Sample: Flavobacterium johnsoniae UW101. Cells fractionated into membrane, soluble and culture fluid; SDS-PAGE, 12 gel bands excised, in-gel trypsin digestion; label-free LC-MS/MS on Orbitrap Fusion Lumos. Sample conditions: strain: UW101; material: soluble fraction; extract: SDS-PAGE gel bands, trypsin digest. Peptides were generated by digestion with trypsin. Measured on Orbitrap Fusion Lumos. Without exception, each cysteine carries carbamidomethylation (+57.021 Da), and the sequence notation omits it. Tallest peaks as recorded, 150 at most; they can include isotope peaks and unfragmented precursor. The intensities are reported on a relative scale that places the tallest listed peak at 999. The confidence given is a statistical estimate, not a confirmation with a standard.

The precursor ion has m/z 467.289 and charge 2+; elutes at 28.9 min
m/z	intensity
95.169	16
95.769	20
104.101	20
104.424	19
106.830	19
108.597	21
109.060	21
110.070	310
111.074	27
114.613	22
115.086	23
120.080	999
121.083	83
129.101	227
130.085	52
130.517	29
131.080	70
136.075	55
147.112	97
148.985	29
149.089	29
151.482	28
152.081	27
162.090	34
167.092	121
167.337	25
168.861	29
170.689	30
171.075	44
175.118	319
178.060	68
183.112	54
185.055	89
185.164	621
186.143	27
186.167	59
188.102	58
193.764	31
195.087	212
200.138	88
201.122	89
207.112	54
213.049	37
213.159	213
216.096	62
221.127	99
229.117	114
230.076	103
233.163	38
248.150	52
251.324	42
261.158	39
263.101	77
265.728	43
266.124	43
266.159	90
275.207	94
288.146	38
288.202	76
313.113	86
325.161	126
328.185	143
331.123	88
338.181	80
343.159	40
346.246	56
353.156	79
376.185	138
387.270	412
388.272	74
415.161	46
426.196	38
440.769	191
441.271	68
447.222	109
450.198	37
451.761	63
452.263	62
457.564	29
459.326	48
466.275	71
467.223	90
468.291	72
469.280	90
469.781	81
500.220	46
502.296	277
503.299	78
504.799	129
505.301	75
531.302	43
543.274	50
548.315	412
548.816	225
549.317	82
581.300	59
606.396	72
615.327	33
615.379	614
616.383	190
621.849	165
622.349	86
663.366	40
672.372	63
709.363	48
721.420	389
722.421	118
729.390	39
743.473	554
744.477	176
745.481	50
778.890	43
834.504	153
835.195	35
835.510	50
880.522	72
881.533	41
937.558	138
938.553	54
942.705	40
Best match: VLDFLAKK
Match confidence: almost certain, 99%
PTMs: none | Calculated mass: 932.5695 Da | Intensity explained: 29% | Backbone bonds with an ion: 7 of 7 | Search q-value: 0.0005 | From protein: Peptidyl-tRNA hydrolase (pth, A5FKV5) | Residues: 64-71 | Stretches of unproven order: none
Annotation:
imm. F 120.08
imm. F M+1 121.08
y1-H2O+ 129.10
y1-NH3+ 130.09
y1+ 147.11
a2+ 185.16
a2+ M+1 186.17
b2+ 213.16
y2+ 275.21
b3+ 328.19
y3+ 346.25
LDF internal 376.19
DFLA internal 447.22
y4+ 459.33
y5+ 606.40
y6+ 721.42
y6+ M+1 722.42
y7+ 834.50
y7+ M+1 835.51